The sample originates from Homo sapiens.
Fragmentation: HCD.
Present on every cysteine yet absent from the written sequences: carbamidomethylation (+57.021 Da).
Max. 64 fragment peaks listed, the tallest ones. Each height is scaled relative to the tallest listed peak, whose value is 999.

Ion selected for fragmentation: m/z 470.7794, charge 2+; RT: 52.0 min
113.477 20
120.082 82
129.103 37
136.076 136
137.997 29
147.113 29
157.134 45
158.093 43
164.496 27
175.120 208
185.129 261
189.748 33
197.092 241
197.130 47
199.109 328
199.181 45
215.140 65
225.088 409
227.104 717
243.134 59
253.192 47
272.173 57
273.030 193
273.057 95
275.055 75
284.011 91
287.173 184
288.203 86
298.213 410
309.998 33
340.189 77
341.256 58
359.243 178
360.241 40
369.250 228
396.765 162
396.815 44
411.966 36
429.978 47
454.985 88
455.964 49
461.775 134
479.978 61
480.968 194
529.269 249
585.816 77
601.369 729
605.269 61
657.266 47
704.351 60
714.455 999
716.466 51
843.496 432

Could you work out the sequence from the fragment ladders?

From precursor m/z 470.7794 and charge 2+, the neutral mass comes to 939.544 Da.

y-ion ladder, read starting at the C-terminus, from H2O plus a proton (19.018):
y1 175.120: +156.102 = R
y2 288.203: +113.083 = L/I
y3 359.243: +71.040 = A
y5 601.369: +242.126 = a gap that fits E + L/I, or K + N (order open)
y6 714.455: +113.086 = L/I
y7 843.496: +129.041 = E
Difference between MH+ and the last y ion: 97.06 = P

b series, reading in from the N-terminus, initial value a proton (1.007):
b2 227.104: +226.097 = a gap that fits E + P (order open)
b3 340.189: +113.085 = L/I

Together the steps give PEL<242.126>ALR, with each open stretch written as its mass. Mass does not tell L from I, so L stands for either.

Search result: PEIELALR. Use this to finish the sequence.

242.126 = EL (calculated 242.127)
Whole peptide: calculated 939.539 Da, measured 939.544.

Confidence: 99%
Ion assignments: 157.13 int(LA-CO), 158.09 y_1-NH3, 175.12 y_1, 185.13 int(LA), 199.11 a_2, 215.14 int(EI-CO), 227.10 b_2, 243.13 int(EI), 288.20 y_2, 298.21 int(LAL), 340.19 b_3, 359.24 y_3, 461.78 p-H2O²⁺, 601.37 y_5, 714.46 y_6, 843.50 y_7